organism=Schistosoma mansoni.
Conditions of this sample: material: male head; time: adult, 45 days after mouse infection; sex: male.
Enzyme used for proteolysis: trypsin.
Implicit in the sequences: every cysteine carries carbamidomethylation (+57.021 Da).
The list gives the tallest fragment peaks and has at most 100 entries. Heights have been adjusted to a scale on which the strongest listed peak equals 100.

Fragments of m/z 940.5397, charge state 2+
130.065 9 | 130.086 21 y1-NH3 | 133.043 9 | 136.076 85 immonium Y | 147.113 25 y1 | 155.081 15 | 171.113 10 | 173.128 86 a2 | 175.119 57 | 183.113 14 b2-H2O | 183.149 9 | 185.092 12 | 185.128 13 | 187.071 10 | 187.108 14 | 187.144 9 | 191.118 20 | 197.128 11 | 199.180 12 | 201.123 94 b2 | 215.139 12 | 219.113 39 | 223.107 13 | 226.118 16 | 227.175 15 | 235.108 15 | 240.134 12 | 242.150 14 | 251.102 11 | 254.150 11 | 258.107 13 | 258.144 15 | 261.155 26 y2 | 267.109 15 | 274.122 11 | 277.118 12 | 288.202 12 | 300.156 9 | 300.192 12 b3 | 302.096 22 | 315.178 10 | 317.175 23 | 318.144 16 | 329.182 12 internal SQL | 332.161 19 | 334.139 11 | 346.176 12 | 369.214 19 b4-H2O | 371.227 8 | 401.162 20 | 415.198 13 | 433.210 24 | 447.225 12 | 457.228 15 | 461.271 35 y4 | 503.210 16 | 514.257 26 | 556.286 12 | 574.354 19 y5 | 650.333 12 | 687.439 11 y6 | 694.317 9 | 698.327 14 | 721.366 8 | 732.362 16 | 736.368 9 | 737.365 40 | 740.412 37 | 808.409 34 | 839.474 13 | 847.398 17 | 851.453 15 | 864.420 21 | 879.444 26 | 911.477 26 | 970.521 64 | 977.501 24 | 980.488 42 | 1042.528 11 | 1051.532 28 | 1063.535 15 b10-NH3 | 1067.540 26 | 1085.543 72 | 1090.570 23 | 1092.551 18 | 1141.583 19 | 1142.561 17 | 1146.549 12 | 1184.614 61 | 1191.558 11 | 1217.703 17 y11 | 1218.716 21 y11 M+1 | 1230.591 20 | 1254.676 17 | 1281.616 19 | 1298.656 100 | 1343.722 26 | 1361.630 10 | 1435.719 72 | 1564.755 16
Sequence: TVVSYITTSQLLLSLNK
P(correct): 99%
Runners-up: none
Calculated monoisotopic mass: 1879.0666 Da
Explained intensity: 23%
Protein match: F-ATPase gamma subunit (G4LVB6)
Measured neutral mass: 1879.065 Da
Stretches of unproven order: T1-V2, S4-I6, T7-L11, S14-L15